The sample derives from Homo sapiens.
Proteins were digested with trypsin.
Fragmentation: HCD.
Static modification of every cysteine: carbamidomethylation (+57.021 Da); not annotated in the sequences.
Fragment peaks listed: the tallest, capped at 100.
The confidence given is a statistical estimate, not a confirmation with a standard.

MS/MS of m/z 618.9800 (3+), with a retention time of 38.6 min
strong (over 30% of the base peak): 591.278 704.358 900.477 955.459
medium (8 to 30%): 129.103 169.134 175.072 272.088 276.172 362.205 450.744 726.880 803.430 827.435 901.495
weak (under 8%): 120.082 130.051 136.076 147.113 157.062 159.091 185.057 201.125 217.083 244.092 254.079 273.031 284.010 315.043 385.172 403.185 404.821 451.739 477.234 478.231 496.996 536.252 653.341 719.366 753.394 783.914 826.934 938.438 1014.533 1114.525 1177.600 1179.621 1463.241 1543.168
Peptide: DSSIFKYNPVLNDSQK, almost certain
PTMs: none; Calculated monoisotopic mass: 1853.9159 Da; Intensity explained: 79%; Backbone bonds with an ion: 12 of 15; Protein: Zinc finger protein 114 (ZNF114, Q8NC26); Protein positions: 154-169; Measured neutral mass: 1853.918 Da
Assigned peaks:
147.113	y1
362.205	y3
477.234	y4
591.278	y5
704.358	y6
803.430	y7
900.477	y8
450.744	y8++
1014.533	y9
1177.600	y10
653.341	y11++
726.880	y12++
826.934	y14++
403.185	b4
955.459	b8
478.231	b8++
129.103	y1-H2O
185.057	b2-H2O
272.088	b3-H2O
385.172	b4-H2O
938.438	b8-NH3
175.072	a2
201.125	int. SI
276.172	int. FK
120.082	F immonium
136.076	Y immonium
827.435	y14++ M+1